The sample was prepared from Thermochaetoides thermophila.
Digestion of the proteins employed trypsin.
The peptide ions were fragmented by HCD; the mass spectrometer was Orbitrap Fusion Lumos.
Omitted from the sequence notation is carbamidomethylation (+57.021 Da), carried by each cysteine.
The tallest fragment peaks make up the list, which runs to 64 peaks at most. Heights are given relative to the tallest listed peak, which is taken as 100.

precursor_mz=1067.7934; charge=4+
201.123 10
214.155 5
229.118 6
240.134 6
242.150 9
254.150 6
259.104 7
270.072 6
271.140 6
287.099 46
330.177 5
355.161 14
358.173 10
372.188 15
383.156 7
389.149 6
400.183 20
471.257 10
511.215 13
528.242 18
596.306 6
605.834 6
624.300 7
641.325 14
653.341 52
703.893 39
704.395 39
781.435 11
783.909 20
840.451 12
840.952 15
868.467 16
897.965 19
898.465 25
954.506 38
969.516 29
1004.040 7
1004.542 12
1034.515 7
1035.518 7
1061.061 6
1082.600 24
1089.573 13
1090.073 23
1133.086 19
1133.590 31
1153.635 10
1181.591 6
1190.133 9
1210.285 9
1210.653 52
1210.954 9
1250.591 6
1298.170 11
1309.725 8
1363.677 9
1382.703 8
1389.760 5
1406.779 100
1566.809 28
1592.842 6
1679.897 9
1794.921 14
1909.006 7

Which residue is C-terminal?
Arginine, i.e. R.

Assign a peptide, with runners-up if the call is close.
GNDLQIGTYLEKNLDSELSGNVIDLCPVGALTSKPYAFR (0.99)

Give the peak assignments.
1406.779 = y13, 1210.653 = y11, 653.341 = y5, 287.099 = b3, 704.395 = y13²⁺ isotope, 703.893 = y13²⁺, 954.506 = y17²⁺, 1133.590 = y21²⁺ isotope, 969.516 = y8, 1566.809 = y14, 898.465 = y16²⁺ isotope, 1082.600 = y9, 1090.073 = y20²⁺ isotope, 400.183 = b4, 783.909 = y14²⁺, 897.965 = y16²⁺, 1133.086 = y21²⁺, 528.242 = b5, 868.467 = y7, 372.188 = a4, 840.952 = y15²⁺ isotope, 641.325 = b6, 1794.921 = y16, 511.215 = b5-NH3, 1089.573 = y20²⁺, 1004.542 = y18²⁺ isotope, 840.451 = y15²⁺, 781.435 = y6, 1153.635 = y10, 471.257 = internal KNLD, 201.123 = internal LS, 358.173 = internal SGNV, 242.150 = internal LQ, 1679.897 = y15, 1309.725 = y12, 1004.040 = y18²⁺, 259.104 = a3, 383.156 = b4-NH3, 624.300 = b6-NH3, 389.149 = internal DLC, 229.118 = internal DL, 1061.061 = y19²⁺, 270.072 = b3-NH3, 254.150 = internal PVG, 271.140 = internal GNV, 605.834 = y11²⁺, 1389.760 = y13-NH3, 214.155 = internal LQ-CO

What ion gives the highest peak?
The annotation at m/z 1406.779 is y13, which stands for the last 13 residues (PVGALTSKPYAFR), charge 1+.

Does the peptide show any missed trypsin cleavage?
The enzyme failed to cut after K12, giving a count of 1.

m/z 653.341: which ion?
That peak, m/z 653.341, is y5: the last 5 residues (PYAFR), charge 1+.